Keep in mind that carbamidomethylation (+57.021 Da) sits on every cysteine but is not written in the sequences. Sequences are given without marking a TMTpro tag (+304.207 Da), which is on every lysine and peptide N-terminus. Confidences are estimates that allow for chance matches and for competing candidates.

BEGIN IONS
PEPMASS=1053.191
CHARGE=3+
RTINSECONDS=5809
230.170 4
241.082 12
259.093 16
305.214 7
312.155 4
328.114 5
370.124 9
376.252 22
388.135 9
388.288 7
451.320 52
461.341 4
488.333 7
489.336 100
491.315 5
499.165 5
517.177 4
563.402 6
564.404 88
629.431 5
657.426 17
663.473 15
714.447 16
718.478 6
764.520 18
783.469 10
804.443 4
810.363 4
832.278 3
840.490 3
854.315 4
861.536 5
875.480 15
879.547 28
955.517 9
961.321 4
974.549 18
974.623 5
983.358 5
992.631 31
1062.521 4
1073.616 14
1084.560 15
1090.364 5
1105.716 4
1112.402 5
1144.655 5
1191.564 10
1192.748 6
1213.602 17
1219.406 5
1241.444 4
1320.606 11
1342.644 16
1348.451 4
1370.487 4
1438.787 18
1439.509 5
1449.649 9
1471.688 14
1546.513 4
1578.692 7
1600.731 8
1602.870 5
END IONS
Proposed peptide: no peptide assigned
Precursor neutral mass: 3156.551 Da

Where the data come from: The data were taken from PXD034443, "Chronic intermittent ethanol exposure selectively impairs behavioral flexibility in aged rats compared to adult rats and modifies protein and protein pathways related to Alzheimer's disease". The sample derives from Rattus norvegicus. Sample conditions: material: hippocampus; time: young adult (8 weeks old at start); tmt mix: ethanol gavage and water gavage rats; fraction: 14. Cleaved with trypsin. Instrument for these spectra: Q Exactive HF.